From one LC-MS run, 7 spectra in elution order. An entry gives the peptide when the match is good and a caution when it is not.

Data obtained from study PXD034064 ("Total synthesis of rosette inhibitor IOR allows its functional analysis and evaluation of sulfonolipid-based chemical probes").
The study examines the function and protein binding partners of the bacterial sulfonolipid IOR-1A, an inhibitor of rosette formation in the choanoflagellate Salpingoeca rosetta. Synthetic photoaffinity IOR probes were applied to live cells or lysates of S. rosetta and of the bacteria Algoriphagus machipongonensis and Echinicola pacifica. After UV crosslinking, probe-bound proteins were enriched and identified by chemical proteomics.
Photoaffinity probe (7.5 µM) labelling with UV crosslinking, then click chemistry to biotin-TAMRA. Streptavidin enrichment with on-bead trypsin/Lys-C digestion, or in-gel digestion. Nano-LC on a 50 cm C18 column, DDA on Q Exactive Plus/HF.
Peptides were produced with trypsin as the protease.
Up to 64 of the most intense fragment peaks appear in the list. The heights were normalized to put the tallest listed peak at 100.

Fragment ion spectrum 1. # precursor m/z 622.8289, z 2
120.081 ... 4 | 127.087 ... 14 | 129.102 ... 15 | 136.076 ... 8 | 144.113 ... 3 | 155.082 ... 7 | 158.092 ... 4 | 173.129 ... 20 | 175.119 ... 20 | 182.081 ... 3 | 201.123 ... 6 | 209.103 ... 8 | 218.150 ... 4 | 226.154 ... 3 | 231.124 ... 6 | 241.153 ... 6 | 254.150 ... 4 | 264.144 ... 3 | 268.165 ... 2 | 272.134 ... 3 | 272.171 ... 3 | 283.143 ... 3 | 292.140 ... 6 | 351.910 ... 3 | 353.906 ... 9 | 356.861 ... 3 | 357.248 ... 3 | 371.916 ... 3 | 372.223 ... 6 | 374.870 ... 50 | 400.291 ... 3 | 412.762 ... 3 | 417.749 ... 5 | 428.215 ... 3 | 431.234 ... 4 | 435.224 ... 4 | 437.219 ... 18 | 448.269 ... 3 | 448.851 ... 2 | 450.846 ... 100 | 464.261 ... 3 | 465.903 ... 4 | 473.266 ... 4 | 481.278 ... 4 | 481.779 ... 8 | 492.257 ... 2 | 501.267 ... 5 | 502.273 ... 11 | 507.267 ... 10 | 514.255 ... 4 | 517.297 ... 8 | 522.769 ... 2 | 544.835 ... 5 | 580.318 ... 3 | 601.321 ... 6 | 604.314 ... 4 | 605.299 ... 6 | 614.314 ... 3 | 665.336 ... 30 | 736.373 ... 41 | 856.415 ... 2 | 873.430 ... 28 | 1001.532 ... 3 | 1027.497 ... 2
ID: SIK[Carbamyl]HAYAAANR
Probability: 85%
Runners-up: none of these - 15%
Precursor error: +0.9 ppm
Explained intensity: 37%
Bonds covered: 7 of 10
Fragment annotation: 136.076 = imm Y; 158.092 = y1-NH3+; 173.129 = a2+; 175.119 = y1+; 201.123 = b2+; 272.134 = y2-NH3+; 372.223 = b3+; 431.234 = y4+; 437.219 = y8++; 492.257 = b4-NH3+; 502.273 = y5+; 514.255 = y9-NH3++; 522.769 = y9++; 580.318 = b5+; 614.314 = prec-NH3++; 665.336 = y6+; 736.373 = y7+; 873.430 = y8+; 1027.497 = y9-NH3+

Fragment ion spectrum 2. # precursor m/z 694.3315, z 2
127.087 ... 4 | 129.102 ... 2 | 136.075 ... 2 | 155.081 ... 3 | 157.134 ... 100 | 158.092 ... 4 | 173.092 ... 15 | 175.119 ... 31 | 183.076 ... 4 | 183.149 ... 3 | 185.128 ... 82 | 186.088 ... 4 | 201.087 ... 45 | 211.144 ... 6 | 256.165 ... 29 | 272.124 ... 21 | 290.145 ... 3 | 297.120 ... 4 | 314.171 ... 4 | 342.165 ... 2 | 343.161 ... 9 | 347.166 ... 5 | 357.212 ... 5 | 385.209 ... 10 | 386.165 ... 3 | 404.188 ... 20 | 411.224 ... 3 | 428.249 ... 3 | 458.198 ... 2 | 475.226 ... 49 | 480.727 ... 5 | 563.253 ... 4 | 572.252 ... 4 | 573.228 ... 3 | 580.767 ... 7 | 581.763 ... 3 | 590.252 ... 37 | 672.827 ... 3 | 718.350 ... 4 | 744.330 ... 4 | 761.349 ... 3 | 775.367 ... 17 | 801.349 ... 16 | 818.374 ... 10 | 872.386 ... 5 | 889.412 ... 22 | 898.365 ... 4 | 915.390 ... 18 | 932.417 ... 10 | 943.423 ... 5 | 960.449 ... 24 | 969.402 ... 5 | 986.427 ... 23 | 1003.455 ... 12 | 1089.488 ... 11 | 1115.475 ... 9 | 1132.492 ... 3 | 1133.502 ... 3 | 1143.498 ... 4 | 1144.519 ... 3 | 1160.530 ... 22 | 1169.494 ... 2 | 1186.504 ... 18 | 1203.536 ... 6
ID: AIAEANGK[Carbamyl]DAGGDR
Probability: 90%
Precursor error: -0.2 ppm
Explained intensity: 76%
Bonds covered: 12 of 13
Fragment annotation: 157.134 = a2+; 158.092 = y1-NH3+; 173.092 = internal-AE-CO; 175.119 = y1+; 183.076 = internal-AE-H2O; 185.128 = b2+; 186.088 = internal-AN; 201.087 = internal-AE; 256.165 = b3+; 272.124 = internal-AEA; 290.145 = y2+; 314.171 = internal-IAE; 347.166 = y3+; 357.212 = a4+; 385.209 = b4+; 386.165 = internal-AEAN; 404.188 = y4+; 458.198 = y5-NH3+; 475.226 = y5+; 573.228 = y6-NH3+; 590.252 = y6+; 744.330 = y7-NH3+; 761.349 = y7+; 801.349 = y8-NH3+; 818.374 = y8+; 915.390 = y9-NH3+; 932.417 = y9+; 986.427 = y10-NH3+; 1003.455 = y10+; 1115.475 = y11-NH3+; 1132.492 = y11+; 1133.502 = y11+ isotope; 1186.504 = y12-NH3+; 1203.536 = y12+

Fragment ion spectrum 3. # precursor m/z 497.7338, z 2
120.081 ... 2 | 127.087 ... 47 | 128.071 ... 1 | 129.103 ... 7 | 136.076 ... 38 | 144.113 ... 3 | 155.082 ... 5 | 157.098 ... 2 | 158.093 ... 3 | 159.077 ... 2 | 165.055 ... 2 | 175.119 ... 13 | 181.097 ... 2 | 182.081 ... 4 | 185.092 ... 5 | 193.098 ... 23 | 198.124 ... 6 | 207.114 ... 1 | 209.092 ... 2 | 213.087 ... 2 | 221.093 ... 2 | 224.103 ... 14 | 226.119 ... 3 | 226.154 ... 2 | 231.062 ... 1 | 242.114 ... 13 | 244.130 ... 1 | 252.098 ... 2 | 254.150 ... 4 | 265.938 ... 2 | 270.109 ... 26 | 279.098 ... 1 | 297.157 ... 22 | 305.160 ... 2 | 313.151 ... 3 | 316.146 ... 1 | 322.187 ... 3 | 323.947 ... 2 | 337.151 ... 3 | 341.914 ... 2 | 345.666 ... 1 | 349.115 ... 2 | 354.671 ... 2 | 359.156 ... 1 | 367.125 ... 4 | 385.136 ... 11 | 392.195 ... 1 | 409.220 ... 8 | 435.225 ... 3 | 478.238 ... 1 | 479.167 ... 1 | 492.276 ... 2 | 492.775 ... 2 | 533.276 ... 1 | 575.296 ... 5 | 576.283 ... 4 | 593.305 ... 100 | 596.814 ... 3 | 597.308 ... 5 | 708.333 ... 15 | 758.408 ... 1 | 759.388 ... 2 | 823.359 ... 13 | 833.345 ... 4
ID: K[Carbamyl]DDPSSFR
Probability: 60%
Runners-up: [Carbamyl]-KDDPSSFR - 30%
Fragment annotation (best match): 120.081 = imm F; 144.113 = a1+; 157.098 = internal-PS-CO; 158.093 = y1-NH3+; 175.119 = y1+; 185.092 = internal-PS; 213.087 = internal-DP; 231.062 = internal-DD; 270.109 = b2-NH3+; 297.157 = y5++; 305.160 = y2-NH3+; 322.187 = y2+; 345.666 = y6-H2O++; 354.671 = y6++; 385.136 = b3-NH3+; 392.195 = y3-NH3+; 409.220 = y3+; 478.238 = y4-H2O+; 575.296 = y5-H2O+; 576.283 = y5-NH3+; 593.305 = y5+; 708.333 = y6+; 823.359 = y7+

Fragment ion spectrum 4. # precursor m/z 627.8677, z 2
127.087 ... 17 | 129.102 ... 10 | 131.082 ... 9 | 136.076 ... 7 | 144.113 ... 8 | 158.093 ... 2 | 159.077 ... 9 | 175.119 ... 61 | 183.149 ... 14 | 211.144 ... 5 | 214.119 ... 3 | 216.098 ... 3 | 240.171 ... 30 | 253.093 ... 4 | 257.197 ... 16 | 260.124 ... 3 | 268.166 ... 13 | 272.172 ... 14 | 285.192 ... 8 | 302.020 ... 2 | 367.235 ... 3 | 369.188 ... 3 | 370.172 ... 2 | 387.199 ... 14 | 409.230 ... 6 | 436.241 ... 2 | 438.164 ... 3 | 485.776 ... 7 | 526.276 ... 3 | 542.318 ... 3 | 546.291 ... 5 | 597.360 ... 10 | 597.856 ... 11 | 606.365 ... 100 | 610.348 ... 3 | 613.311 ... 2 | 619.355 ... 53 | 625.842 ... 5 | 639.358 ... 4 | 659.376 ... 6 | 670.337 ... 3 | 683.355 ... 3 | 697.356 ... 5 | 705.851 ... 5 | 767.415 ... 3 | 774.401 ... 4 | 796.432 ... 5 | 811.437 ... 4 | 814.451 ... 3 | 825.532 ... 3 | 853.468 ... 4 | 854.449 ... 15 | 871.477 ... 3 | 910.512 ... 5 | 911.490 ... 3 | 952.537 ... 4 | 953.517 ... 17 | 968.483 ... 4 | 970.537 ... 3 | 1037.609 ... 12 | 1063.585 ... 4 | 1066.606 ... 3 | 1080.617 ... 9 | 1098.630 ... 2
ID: K[Carbamyl]IVSQIRPDR
Probability: 80%
Runners-up: [Carbamyl]-KIVSQIRPDR - 10%
Fragment annotation (best match): 144.113 = a1+; 158.093 = y1-NH3+; 175.119 = y1+; 216.098 = internal-SQ; 257.197 = a2+; 268.166 = b2-NH3+; 285.192 = b2+; 367.235 = b3-NH3+; 369.188 = y3-H2O+; 370.172 = y3-NH3+; 387.199 = y3+; 436.241 = y7++; 485.776 = y8++; 526.276 = y4-NH3+; 542.318 = y9++; 619.355 = prec-NH3++; 639.358 = y5-NH3+; 767.415 = y6-NH3+; 853.468 = y7-H2O+; 854.449 = y7-NH3+; 871.477 = y7+; 952.537 = y8-H2O+; 953.517 = y8-NH3+; 970.537 = y8+; 1063.585 = b9-NH3+; 1066.606 = y9-NH3+; 1080.617 = b9+

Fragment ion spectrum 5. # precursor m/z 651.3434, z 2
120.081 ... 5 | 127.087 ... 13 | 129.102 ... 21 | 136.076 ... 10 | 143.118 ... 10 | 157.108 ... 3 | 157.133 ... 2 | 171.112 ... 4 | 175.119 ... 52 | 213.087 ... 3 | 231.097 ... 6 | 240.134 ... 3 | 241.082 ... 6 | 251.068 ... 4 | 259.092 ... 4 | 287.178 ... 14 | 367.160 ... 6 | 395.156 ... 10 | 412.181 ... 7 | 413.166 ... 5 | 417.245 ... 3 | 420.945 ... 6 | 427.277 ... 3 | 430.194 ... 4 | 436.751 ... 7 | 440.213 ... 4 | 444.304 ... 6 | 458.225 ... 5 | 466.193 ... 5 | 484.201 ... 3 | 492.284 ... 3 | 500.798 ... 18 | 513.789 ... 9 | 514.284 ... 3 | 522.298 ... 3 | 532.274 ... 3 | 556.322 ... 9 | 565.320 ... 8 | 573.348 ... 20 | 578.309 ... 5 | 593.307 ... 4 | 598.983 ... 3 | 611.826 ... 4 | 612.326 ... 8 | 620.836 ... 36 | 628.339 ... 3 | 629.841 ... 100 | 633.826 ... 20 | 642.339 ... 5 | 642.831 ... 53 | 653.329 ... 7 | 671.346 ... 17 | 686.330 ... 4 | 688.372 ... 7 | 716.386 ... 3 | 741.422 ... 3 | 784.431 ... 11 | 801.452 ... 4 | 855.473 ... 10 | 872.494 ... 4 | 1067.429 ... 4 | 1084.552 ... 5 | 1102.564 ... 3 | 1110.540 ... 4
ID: EEK[Carbamyl]AIDEIRR
Probability: 90%
Precursor error: -1.0 ppm
Explained intensity: 42%
Bonds covered: 7 of 9
Fragment annotation: 157.108 = y1-H2O+; 175.119 = y1+; 231.097 = a2+; 241.082 = b2-H2O+; 259.092 = b2+; 412.181 = b3-H2O+; 413.166 = b3-NH3+; 427.277 = y3-NH3+; 430.194 = b3+; 436.751 = y7++; 444.304 = y3+; 484.201 = b4-NH3+; 513.789 = y8-NH3++; 522.298 = y8++; 556.322 = y4-NH3+; 573.348 = y4+; 578.309 = y9-NH3++; 642.339 = prec-H2O++; 642.831 = prec-NH3++; 671.346 = y5-NH3+; 688.372 = y5+; 784.431 = y6-NH3+; 801.452 = y6+; 855.473 = y7-NH3+; 872.494 = y7+; 1110.540 = b9-NH3+

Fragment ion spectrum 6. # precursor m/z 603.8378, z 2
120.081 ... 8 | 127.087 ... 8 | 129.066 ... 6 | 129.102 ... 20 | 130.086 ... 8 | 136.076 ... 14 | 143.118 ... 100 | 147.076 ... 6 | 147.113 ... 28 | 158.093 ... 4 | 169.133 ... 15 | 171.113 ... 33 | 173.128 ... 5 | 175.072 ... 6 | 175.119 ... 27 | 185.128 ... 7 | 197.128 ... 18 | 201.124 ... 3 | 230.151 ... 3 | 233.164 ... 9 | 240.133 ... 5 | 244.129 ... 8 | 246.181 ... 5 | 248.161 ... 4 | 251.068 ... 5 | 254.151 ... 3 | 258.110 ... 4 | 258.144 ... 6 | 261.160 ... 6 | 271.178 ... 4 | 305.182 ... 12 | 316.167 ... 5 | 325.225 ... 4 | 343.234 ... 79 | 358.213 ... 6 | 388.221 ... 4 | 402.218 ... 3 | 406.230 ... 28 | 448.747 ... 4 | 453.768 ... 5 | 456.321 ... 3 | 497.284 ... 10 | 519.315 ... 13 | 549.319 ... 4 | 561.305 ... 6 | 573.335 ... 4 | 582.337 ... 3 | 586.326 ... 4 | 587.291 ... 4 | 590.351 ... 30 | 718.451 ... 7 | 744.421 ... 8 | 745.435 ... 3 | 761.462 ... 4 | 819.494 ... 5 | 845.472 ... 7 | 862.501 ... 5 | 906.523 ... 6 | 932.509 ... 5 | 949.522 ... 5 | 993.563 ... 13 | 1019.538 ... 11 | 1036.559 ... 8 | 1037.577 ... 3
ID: GISSTK[Carbamyl]AITGTK
Probability: 90%
Precursor error: -0.4 ppm
Explained intensity: 53%
Bonds covered: 9 of 11
Fragment annotation: 129.102 = y1-H2O+; 130.086 = y1-NH3+; 143.118 = a2+; 147.076 = internal-SS-CO; 147.113 = y1+; 171.113 = b2+; 173.128 = internal-IS-CO; 175.072 = internal-SS; 185.128 = internal-AI; 201.124 = internal-IS; 230.151 = a3+; 240.133 = b3-H2O+; 248.161 = y2+; 258.144 = b3+; 305.182 = y3+; 388.221 = y4-H2O+; 406.230 = y4+; 519.315 = y5+; 590.351 = y6+; 744.421 = y7-NH3+; 845.472 = y8-NH3+; 862.501 = y8+; 932.509 = y9-NH3+; 949.522 = y9+; 1019.538 = y10-NH3+; 1036.559 = y10+

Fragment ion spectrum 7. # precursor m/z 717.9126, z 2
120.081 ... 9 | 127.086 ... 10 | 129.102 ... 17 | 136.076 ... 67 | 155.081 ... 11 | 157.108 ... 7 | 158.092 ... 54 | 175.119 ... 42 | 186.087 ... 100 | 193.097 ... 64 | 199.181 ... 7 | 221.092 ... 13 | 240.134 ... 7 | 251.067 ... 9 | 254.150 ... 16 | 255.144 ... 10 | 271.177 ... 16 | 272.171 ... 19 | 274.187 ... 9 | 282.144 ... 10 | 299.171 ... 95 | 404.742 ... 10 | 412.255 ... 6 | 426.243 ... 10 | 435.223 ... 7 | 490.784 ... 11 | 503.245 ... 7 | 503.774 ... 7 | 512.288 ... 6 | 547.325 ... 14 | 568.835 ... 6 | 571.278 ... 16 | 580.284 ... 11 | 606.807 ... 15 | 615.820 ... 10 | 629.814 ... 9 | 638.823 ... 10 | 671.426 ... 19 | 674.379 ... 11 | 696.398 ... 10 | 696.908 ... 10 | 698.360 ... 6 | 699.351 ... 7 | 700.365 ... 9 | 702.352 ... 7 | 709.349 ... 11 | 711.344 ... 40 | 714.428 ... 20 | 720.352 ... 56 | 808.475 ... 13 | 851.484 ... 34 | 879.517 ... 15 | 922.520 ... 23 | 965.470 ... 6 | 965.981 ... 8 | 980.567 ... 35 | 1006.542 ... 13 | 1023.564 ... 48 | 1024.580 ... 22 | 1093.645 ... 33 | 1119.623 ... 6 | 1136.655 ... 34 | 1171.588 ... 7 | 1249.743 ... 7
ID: NAIITAHGK[Carbamyl]LTPR
Probability: 80%
Runners-up: none of these - 20%
Fragment annotation: 157.108 = y1-H2O+; 158.092 = a2+; 175.119 = y1+; 186.087 = b2+; 255.144 = y2-NH3+; 271.177 = a3+; 272.171 = y2+; 282.144 = b3-NH3+; 299.171 = b3+; 412.255 = b4+; 426.243 = y7++; 503.774 = y9-NH3++; 512.288 = y9++; 568.835 = y10++; 714.428 = y6+; 851.484 = y7+; 922.520 = y8+; 1006.542 = y9-NH3+; 1023.564 = y9+; 1119.623 = y10-NH3+; 1136.655 = y10+; 1249.743 = y11+